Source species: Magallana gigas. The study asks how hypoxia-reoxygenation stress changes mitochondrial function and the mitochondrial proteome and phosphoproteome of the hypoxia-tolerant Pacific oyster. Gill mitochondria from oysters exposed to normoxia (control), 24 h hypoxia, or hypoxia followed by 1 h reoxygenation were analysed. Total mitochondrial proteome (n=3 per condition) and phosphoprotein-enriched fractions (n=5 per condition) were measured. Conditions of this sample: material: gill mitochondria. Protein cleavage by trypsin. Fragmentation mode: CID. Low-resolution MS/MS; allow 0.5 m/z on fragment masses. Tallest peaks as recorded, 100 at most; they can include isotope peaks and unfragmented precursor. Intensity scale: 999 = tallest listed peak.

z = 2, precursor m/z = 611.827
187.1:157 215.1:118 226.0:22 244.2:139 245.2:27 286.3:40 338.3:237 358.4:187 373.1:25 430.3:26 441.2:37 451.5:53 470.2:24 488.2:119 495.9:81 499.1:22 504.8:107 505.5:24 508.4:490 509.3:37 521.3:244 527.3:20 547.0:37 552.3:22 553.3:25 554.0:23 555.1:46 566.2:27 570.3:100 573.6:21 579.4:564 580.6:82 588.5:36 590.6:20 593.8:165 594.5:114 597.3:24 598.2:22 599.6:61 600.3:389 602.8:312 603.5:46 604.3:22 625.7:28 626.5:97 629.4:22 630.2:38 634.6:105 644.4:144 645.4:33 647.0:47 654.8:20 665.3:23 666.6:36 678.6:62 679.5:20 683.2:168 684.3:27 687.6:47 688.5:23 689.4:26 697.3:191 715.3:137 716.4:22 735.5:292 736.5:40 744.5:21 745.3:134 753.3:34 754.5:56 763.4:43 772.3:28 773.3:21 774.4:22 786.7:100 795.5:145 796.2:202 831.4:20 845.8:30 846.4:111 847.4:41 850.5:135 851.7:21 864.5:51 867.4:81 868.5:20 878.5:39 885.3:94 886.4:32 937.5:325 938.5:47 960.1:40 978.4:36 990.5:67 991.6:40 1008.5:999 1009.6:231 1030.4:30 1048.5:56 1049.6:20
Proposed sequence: TIASDGVAGLYR (confidence 99%)
Theoretical neutral mass: 1221.6354 Da
Matched intensity: 53%
Bond coverage: 7 of 11
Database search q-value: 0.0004
What each peak is: 187.1: a2 | 215.1: b2 | 286.3: b3 | 338.3: y2 | 470.2: b5-H2O | 488.2: b5 | 504.8: y10^2 | 508.4: y4 | 509.3: y4 iso1 | 527.3: b6-H2O | 579.4: y5 | 580.6: y5 iso1 | 602.8: parent-H2O^2 | 626.5: b7-H2O | 644.4: b7 | 645.4: b7 iso1 | 715.3: b8 | 716.4: b8 iso1 | 735.5: y7 | 736.5: y7 iso1 | 754.5: b9-H2O | 850.5: y8 | 851.7: y8 iso1 | 937.5: y9 | 938.5: y9 iso1 | 990.5: y10-H2O | 1008.5: y10 | 1009.6: y10 iso1